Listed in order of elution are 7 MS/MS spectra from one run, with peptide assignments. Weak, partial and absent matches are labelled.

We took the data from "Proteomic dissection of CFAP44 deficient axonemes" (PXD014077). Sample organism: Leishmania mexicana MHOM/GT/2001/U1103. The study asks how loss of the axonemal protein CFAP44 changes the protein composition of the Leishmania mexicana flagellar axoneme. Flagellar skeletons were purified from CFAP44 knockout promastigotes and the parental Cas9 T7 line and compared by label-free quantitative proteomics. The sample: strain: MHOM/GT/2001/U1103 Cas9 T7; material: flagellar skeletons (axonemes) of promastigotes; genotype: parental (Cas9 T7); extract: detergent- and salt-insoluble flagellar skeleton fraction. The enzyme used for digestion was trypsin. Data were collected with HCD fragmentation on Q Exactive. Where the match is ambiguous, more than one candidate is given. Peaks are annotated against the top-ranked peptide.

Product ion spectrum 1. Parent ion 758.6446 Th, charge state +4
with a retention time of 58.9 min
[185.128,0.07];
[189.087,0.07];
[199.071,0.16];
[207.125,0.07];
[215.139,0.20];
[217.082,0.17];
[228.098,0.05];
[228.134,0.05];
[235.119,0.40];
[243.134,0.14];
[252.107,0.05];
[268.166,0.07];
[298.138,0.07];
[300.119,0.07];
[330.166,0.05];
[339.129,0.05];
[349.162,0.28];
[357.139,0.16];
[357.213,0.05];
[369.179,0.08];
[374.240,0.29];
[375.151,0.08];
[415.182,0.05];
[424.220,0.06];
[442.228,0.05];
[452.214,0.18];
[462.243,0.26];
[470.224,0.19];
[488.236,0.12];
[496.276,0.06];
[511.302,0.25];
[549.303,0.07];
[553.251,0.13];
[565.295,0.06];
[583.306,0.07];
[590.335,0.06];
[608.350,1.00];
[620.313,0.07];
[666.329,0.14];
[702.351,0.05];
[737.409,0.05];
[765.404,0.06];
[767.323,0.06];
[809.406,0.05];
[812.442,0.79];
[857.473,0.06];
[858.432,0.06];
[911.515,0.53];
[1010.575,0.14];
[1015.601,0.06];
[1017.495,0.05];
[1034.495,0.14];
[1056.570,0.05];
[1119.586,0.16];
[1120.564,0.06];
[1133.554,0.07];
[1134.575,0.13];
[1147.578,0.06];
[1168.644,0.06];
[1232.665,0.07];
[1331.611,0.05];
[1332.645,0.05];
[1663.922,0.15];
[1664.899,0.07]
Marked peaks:
374.240,y3 +NIK
511.302,y4 +H
608.350,y5 +P
812.442,y7 +GF
911.515,y8 +V
1010.575,y9 +V
1168.644,y11 +SA
1663.922,y16
488.236,b5
357.213,y3-NH3
470.224,b5-H2O
583.306,b6-H2O
809.406,b16-NH3^2
858.432,b17-H2O^2
189.087,int(TS)
199.071,int(SE-H2O)
207.125,int(HP-CO)
215.139,int(EI-CO)
217.082,int(SE)
228.134,int(NI)
235.119,int(HP)
243.134,int(EI)
252.107,int(HN)
268.166,int(PAV)
330.166,int(SEI)
349.162,int(PHN)
375.151,int(GTSE)
415.182,int(EDAV)
462.243,int(PHNI)
496.276,int(PAVVE)
Likeliest peptide: IGTSEIEDAVNTHPAVVESAVVGFPHNIK as its M+1 isotope (probable)
Modifications: none

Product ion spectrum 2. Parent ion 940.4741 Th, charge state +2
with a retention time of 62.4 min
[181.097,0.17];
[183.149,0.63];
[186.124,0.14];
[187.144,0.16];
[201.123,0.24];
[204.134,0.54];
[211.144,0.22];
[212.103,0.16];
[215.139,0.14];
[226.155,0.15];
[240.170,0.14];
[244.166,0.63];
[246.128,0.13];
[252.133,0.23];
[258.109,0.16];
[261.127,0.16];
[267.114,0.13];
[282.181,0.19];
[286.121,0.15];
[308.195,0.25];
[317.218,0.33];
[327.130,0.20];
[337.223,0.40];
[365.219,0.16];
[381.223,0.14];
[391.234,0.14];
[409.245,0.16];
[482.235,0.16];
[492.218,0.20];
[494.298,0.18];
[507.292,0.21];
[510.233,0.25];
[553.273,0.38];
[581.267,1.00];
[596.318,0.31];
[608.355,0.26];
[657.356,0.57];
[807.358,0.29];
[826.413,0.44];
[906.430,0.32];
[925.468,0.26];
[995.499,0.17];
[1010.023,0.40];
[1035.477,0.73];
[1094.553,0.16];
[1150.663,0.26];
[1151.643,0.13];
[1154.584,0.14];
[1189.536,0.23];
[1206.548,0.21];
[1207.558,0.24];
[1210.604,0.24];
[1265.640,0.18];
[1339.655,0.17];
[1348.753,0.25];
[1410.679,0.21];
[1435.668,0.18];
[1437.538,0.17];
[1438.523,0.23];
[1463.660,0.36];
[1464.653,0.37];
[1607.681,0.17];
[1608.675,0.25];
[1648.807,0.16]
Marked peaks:
204.134,y2 +GK
317.218,y3 +L
215.139,b2 +LT
1206.548,b10
1463.660,b12 +QE
186.124,y2-H2O
1189.536,b10-NH3
187.144,a2
1435.668,a12
1207.558,b10 isotope
1464.653,b12 isotope
Likeliest peptide: LTNDADRSWFQEVLGK as its M+1 isotope (possible)

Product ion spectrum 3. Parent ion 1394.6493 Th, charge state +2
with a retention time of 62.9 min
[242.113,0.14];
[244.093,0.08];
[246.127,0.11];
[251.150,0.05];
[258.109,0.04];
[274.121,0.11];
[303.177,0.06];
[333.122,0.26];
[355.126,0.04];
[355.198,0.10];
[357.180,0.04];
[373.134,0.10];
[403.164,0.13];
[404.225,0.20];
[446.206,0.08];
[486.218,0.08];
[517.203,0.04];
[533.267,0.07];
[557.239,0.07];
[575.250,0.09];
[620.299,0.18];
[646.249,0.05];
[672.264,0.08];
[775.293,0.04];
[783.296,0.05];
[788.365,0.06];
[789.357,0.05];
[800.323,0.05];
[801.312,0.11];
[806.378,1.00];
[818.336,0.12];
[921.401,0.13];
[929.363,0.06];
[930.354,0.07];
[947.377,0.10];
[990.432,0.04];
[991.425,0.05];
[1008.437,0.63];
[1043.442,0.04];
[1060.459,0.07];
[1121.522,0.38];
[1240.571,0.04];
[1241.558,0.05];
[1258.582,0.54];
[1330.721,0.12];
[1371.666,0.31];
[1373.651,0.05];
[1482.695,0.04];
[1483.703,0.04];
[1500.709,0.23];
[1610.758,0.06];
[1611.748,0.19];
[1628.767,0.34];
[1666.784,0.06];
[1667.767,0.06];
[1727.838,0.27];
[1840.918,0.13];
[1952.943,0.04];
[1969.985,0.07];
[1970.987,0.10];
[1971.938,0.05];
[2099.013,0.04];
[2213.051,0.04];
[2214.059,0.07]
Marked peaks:
303.177,y2 +QR
404.225,y3 +T
533.267,y4 +E
620.299,y5 +S
806.378,y6 +W
921.401,y7 +D
1008.437,y8 +S
1121.522,y9 +I
1258.582,y10 +H
1371.666,y11 +L
1500.709,y12 +E
1628.767,y13 +Q
1727.838,y14 +V
1840.918,y15 +L
2099.013,y17 +EE
2213.051,y18 +N
333.122,b3 +TAC[Carbamidomethyl]
446.206,b4 +L
575.250,b5 +E
818.336,b7 +NE
947.377,b8 +E
1060.459,b9 +L
1666.784,b14
788.365,y6-H2O
789.357,y6-NH3
990.432,y8-H2O
1240.571,y10-H2O
1241.558,y10-NH3
1482.695,y12-H2O
1610.758,y13-H2O
1611.748,y13-NH3
1952.943,y16-NH3
557.239,b5-H2O
672.264,b6-NH3
800.323,b7-H2O
801.312,b7-NH3
929.363,b8-H2O
930.354,b8-NH3
1043.442,b9-NH3
244.093,int(EN)
246.127,int(C[Carbamidomethyl]L-CO)
251.150,int(LH)
258.109,int(QE)
274.121,int(C[Carbamidomethyl]L)
355.126,int(ENE-H2O)
373.134,int(ENE)
403.164,int(C[Carbamidomethyl]LE)
486.218,int(LENE)
517.203,int(C[Carbamidomethyl]LEN)
1483.703,y12-H2O isotope
2214.059,y18 isotope
Likeliest peptide: TAC[Carbamidomethyl]LENEELVQELHISDWSETQR as its M+1 isotope (confident)
Modifications: carbamidomethylation on C3

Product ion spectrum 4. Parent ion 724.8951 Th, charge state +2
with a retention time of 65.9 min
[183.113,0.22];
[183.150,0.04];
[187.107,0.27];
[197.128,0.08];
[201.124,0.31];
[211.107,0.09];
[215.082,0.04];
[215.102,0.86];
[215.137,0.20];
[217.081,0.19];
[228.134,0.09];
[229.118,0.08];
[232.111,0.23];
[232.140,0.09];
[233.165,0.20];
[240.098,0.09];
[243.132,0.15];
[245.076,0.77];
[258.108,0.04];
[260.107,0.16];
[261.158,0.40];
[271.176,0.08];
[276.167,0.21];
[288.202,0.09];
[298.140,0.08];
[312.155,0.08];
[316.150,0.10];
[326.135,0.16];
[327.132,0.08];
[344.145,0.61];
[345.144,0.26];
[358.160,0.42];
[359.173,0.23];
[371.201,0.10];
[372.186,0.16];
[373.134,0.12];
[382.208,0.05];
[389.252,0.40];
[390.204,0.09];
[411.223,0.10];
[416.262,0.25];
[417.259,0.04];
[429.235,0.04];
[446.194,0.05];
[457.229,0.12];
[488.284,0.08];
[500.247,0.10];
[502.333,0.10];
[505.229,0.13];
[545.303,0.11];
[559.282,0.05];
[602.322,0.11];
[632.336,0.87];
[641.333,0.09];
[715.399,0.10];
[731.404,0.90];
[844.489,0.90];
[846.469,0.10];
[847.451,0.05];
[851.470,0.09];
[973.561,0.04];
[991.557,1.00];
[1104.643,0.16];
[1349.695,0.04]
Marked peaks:
288.202,y2 +LR
416.262,y3 +Q
545.303,y4 +E
632.336,y5 +S
731.404,y6 +V
844.489,y7 +L
991.557,y8 +F
1104.643,y9 +L
215.102,b2 +VD
344.145,b3 +E
457.229,b4 +L
271.176,y2-NH3
326.135,b3-H2O
187.107,a2
316.150,a3
429.235,a4
215.137,int(EL-CO)
217.081,int(SE)
233.165,int(LF-CO)
240.098,int(EQ-H2O)
243.132,int(EL)
245.076,int(DE)
258.108,int(EQ)
261.158,int(LF)
358.160,int(DEL)
390.204,int(ELF)
505.229,int(DELF)
Likeliest peptide: VDELFLVSEQLR as its M+1 isotope (confident)
Modifications: none | Protein's organism: Leishmania mexicana

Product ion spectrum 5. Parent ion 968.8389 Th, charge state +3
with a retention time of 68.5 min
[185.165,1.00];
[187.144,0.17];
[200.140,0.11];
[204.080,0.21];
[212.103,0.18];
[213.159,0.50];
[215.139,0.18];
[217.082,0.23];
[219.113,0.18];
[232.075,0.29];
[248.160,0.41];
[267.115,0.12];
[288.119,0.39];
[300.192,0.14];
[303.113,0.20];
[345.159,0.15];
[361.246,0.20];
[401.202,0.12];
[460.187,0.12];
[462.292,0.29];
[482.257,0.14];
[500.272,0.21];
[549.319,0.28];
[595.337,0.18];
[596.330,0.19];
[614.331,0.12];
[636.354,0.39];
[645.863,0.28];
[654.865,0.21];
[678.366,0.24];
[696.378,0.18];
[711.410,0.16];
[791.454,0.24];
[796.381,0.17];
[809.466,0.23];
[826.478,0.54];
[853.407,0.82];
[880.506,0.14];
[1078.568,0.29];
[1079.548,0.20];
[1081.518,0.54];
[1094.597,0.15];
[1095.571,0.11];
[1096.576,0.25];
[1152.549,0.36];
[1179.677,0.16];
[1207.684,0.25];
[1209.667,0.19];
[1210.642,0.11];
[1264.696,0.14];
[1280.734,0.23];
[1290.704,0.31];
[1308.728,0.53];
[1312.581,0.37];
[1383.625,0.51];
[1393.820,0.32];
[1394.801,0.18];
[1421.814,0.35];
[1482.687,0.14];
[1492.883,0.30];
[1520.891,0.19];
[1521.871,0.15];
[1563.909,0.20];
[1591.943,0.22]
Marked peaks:
248.160,y2 +TK
361.246,y3 +L
462.292,y4 +T
549.319,y5 +S
636.354,y6 +S
796.381,y7 +C[Carbamidomethyl]
853.407,y8 +G
1081.518,y10 +LD
1152.549,y11 +A
1312.581,y12 +C[Carbamidomethyl]
1383.625,y13 +A
1482.687,y14 +V
213.159,b2 +LV
300.192,b3 +S
500.272,b5 +EA
826.478,b8 +LGR
1094.597,b11 +PNG
1207.684,b12 +L
1308.728,b13 +T
654.865,b13^2
1421.814,b14 +L
711.410,b14^2
1520.891,b15 +V
482.257,b5-H2O
1290.704,b13-H2O
645.863,b13-H2O^2
185.165,a2
1179.677,a12
1280.734,a13
1393.820,a14
1492.883,a15
187.144,int(LT-CO)
204.080,int(AC[Carbamidomethyl]-CO)
212.103,int(PN)
215.139,int(LT)
217.082,int(SE)
232.075,int(AC[Carbamidomethyl])
288.119,int(SEA)
303.113,int(AC[Carbamidomethyl]A)
345.159,int(C[Carbamidomethyl]AL)
401.202,int(SEAL)
460.187,int(C[Carbamidomethyl]ALD)
Likeliest peptide: LVSEALGRPNGLTLVAC[Carbamidomethyl]ALDGC[Carbamidomethyl]SSTLTK as its M+1 isotope (confident)
Modifications: carbamidomethylation on C17 and carbamidomethylation on C22 | Protein's organism: Leishmania mexicana

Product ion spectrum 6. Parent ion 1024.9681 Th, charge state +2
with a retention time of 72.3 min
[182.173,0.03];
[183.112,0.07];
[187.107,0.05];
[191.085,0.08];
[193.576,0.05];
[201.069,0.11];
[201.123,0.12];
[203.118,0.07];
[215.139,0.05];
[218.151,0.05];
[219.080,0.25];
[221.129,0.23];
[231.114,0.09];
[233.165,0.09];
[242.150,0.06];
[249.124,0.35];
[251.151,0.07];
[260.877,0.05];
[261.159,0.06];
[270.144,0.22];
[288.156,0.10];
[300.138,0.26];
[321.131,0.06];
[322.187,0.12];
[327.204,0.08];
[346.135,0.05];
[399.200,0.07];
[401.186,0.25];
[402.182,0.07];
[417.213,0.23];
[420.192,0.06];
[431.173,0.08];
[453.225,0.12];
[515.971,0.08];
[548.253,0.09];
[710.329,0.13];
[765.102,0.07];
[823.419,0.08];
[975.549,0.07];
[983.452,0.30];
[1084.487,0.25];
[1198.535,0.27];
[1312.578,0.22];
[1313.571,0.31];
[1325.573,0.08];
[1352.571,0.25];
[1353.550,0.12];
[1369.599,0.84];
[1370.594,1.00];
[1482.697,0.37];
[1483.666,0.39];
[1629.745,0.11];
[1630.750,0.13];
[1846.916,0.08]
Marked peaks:
322.187,y2 +FR
453.225,y3 +M
710.329,y5 +QE
823.419,y6 +I
983.452,y7 +C[Carbamidomethyl]
1084.487,y8 +T
1198.535,y9 +N
1313.571,y10 +N[Deamidated]
1370.594,y11 +G
1483.666,y12 +I
1630.750,y13 +F
219.080,b2 +MS
1352.571,y11-H2O
1353.550,y11-NH3
201.069,b2-H2O
300.138,b3-H2O
401.186,b4-H2O
548.253,b5-H2O
191.085,a2
183.112,int(VT-H2O)
187.107,int(SV)
201.123,int(VT)
221.129,int(TF-CO)
231.114,int(TF-H2O)
233.165,int(FI-CO)
242.150,int(IQ)
249.124,int(TF)
261.159,int(FI)
270.144,int(SVT-H2O)
288.156,int(SVT)
402.182,int(C[Carbamidomethyl]IQ)
Likeliest peptide: MSVTFIGN[Deamidated]NTC[Carbamidomethyl]IQEMFR (likely) / MSVTFIGNNTC[Carbamidomethyl]IQEMFR as its M+1 isotope (unlikely)
Deamidation and a 13C precursor both add about 1 Da.

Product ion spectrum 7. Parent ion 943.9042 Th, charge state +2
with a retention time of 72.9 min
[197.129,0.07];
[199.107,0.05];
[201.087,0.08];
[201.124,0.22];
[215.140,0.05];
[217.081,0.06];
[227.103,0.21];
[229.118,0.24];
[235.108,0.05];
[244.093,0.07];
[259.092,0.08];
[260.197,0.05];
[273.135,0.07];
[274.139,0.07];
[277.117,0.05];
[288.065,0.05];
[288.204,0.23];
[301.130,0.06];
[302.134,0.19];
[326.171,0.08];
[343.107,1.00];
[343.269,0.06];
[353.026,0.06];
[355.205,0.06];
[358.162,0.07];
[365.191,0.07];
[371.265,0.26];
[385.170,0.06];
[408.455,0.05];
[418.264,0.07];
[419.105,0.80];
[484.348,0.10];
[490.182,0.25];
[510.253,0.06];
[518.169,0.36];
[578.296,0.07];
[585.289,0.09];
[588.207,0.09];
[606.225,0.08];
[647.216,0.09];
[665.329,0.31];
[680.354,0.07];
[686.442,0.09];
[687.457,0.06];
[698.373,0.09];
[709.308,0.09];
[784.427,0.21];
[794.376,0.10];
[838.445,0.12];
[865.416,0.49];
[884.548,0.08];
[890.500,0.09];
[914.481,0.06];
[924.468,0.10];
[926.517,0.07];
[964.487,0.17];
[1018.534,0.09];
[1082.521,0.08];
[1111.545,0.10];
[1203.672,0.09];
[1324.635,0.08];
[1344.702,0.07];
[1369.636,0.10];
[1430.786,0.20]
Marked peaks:
260.197,y2 +IK
418.264,y4 +SA
578.296,y5 +C[Carbamidomethyl]
665.329,y6 +S
794.376,y7 +E
865.416,y8 +A
1111.545,y10 +FV
1369.636,y12 +EE
288.065,b3 +C[Pyro-carbamidomethyl]SG
419.105,b4 +M
518.169,b5 +V
647.216,b6 +E
490.182,a5
358.162,int(VEE)
Likeliest peptide: C[Pyro-carbamidomethyl]SGMVEEFVAESC[Carbamidomethyl]SAIK (likely)